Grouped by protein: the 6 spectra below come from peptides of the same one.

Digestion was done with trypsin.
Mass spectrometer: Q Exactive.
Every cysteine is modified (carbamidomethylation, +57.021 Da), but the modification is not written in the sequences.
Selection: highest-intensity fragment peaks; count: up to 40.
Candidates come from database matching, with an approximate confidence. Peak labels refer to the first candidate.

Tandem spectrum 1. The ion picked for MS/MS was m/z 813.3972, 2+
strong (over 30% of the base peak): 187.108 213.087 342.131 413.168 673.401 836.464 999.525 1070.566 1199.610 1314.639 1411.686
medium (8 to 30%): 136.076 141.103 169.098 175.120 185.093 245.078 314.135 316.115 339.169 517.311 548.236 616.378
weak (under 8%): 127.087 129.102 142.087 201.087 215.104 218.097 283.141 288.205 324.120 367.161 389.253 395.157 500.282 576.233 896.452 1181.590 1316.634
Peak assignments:
175.120: y1
288.205: y2
389.253: y3
517.311: y4
616.378: y5
673.401: y6
836.464: y7
999.525: y8
1070.566: y9
1199.610: y10
1314.639: y11
1411.686: y12
215.104: b2
500.282: y4-NH3
1181.590: y10-H2O
187.108: a2
185.093: PD-CO internal
201.087: EA internal
213.087: PD internal
245.078: DE internal
316.115: DEA internal
324.120: PDE-H2O internal
342.131: PDE internal
413.168: PDEA internal
576.233: PDEAY internal
136.076: Y immonium
What it could be:
1) DVPDEAYYGVQTLR - 0.99

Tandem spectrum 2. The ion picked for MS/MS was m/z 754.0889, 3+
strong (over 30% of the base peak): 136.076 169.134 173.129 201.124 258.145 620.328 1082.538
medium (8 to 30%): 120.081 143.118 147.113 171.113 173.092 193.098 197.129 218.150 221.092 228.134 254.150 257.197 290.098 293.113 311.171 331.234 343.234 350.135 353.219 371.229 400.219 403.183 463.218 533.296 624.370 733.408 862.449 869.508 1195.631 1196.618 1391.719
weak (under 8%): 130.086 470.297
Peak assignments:
147.113: y1
218.150: y2
331.234: y3
533.296: y5
620.328: y6
733.408: y7
862.449: y8
1082.538: y10
1195.631: y11
201.124: b2
258.145: b3
371.229: b4
470.297: b5
869.508: b9
130.086: y1-NH3
353.219: b4-H2O
624.370: b7-H2O
173.129: a2
343.234: a4
143.118: IG-CO internal
169.134: PV-CO internal
171.113: IG internal
173.092: TA internal
193.098: GY-CO internal
197.129: PV internal
221.092: GY internal
228.134: LN internal
290.098: SSD internal
293.113: YE internal
311.171: NPV internal
350.135: GYE internal
400.219: TALN internal
403.183: ISSD internal
463.218: LGYE internal
136.076: Y immonium
What it could be:
1) SIGLVTALNPVLGYEISSDIAK - 0.99

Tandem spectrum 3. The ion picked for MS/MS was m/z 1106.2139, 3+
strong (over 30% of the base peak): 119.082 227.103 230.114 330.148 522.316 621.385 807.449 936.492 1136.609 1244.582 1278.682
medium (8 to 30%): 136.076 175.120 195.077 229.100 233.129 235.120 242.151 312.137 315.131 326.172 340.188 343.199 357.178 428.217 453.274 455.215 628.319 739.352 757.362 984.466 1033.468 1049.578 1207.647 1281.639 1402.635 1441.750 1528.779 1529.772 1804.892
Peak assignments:
175.120: y1
522.316: y4
621.385: y5
807.449: y7
936.492: y8
1049.578: y9
1136.609: y10
1207.647: y11
1278.682: y12
1441.750: y13
1528.779: y14
1804.892: y16
230.114: b2
343.199: b3
326.172: b3-NH3
229.100: PM internal
235.120: PH internal
242.151: QL internal
312.137: PMT-H2O internal
315.131: QDA internal
330.148: PMT internal
357.178: LQD internal
428.217: LQDA internal
628.319: PMTLGQ internal
136.076: Y immonium
1529.772: y14 M+1
What it could be:
1) TQLQDAVPMTLGQEFESYAASLEGEVPHIR - 0.99

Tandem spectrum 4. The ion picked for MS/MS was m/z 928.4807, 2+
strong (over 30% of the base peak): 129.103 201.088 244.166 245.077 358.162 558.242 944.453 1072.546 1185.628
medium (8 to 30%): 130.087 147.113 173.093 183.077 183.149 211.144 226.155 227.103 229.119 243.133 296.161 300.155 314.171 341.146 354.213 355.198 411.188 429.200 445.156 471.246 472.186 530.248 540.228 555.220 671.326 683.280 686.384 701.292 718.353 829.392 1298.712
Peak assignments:
147.113: y1
244.166: y2
718.353: y6
944.453: y8
1072.546: y9
1185.628: y10
1298.712: y11
201.088: b2
314.171: b3
429.200: b4
558.242: b5
671.326: b6
129.103: y1-H2O
130.087: y1-NH3
226.155: y2-H2O
354.213: y3-H2O
355.198: y3-NH3
829.392: y7-H2O
183.077: b2-H2O
296.161: b3-H2O
411.188: b4-H2O
540.228: b5-H2O
173.093: a2
530.248: a5
227.103: PE internal
229.119: LD internal
243.133: EI internal
245.077: DE internal
300.155: ALD internal
341.146: PEN internal
358.162: LDE internal
471.246: LDEI internal
472.186: PENM internal
701.292: PENMTQ internal
What it could be:
1) EALDEILKPENMTQPK - 0.99

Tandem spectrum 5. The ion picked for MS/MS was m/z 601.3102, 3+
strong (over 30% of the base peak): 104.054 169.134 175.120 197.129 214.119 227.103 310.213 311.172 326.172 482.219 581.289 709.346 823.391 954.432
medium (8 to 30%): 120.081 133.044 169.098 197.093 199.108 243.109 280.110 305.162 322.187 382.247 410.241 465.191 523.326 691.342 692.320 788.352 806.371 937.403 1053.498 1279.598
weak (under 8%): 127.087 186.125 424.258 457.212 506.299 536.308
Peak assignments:
175.120: y1
322.187: y2
482.219: y3
581.289: y4
709.346: y5
823.391: y6
954.432: y7
1053.498: y8
1279.598: y10
214.119: b2
311.172: b3
410.241: b4
523.326: b5
305.162: y2-NH3
465.191: y3-NH3
692.320: y5-NH3
806.371: y6-NH3
937.403: y7-NH3
197.093: b2-NH3
506.299: b5-NH3
186.125: a2
382.247: a4
169.134: PV-CO internal
197.129: PV internal
199.108: PE-CO internal
227.103: PE internal
243.109: NQ internal
310.213: PVI internal
326.172: PEV internal
424.258: NPVI internal
457.212: PEVM internal
536.308: PVIPE internal
104.054: M immonium
120.081: F immonium
133.044: C(cam) immonium
What it could be:
1) VNPVIPEVMNQVCFR - 0.99

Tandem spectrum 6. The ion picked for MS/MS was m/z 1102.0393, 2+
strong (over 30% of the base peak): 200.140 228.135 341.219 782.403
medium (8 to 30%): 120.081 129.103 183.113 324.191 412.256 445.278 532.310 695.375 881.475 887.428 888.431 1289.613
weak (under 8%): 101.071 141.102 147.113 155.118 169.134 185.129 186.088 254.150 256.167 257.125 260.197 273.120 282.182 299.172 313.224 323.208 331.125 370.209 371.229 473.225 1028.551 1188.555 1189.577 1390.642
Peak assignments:
147.113: y1
260.197: y2
445.278: y4
532.310: y5
695.375: y6
782.403: y7
881.475: y8
1028.551: y9
1289.613: y11
228.135: b2
341.219: b3
412.256: b4
129.103: y1-H2O
371.229: y3-NH3
323.208: b3-H2O
324.191: b3-NH3
200.140: a2
313.224: a3
185.129: IA internal
186.088: GQ internal
256.167: IAA internal
273.120: SGQ internal
299.172: GQL internal
331.125: TND internal
101.071: Q immonium
120.081: F immonium
What it could be:
1) NLIAATNDTTCFVSYSGQLK - 0.99

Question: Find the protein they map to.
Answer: Aspartate ammonia-lyase (HMPREF9195_00168, A0AA87NP35, Treponema medium).

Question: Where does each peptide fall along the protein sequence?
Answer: DVPDEAYYGVQTLR (12-25), TQLQDAVPMTLGQEFESYAASLEGEVPHIR (185-214), NLIAATNDTTCFVSYSGQLK (261-280), VNPVIPEVMNQVCFR (323-337), SIGLVTALNPVLGYEISSDIAK (403-424), EALDEILKPENMTQPK (446-461).

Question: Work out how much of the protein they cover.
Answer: In residues: 117 of 466, or 25%.